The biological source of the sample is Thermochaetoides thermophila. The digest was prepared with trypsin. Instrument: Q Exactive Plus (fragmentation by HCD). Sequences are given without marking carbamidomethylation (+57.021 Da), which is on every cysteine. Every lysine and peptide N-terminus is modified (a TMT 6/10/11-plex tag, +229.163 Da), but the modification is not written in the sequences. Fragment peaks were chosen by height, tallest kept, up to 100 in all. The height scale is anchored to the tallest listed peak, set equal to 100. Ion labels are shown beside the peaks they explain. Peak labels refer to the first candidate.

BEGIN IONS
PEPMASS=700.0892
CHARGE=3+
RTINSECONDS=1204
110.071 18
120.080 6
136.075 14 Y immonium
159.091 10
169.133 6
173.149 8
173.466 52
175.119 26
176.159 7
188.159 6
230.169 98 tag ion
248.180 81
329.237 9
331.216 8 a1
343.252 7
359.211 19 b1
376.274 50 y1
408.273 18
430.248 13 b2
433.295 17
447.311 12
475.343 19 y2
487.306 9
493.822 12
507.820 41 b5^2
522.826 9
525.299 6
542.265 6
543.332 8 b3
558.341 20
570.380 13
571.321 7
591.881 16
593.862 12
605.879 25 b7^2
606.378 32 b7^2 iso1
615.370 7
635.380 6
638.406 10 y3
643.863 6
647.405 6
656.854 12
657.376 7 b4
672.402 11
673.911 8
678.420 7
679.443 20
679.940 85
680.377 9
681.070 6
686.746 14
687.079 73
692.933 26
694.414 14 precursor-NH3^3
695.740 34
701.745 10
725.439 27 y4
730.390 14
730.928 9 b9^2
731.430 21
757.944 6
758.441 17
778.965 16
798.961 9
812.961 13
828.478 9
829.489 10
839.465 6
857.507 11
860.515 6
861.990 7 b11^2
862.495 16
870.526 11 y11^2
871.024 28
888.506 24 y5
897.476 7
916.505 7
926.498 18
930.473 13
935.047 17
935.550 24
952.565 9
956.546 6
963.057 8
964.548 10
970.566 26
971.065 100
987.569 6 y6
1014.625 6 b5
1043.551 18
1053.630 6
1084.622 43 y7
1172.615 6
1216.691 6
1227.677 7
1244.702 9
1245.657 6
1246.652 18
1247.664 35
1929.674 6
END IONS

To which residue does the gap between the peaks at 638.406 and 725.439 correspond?
The distance between the peaks is 87.033, which fits the residue mass of serine (S), 87.032.

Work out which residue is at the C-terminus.
Residue: lysine (K).

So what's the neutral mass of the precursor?
Take the m/z, subtract 1.00728, multiply what remains by 3, and you get 2097.246 Da.

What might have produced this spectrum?
EAINKPVYSYVK (0.99)

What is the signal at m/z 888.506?
For m/z 888.506, the assignment is y5: the last 5 residues (YSYVK), charge 1+.

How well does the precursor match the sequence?
+0.7 ppm, based on a calculated m/z of 700.0887.

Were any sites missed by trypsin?
No site was missed.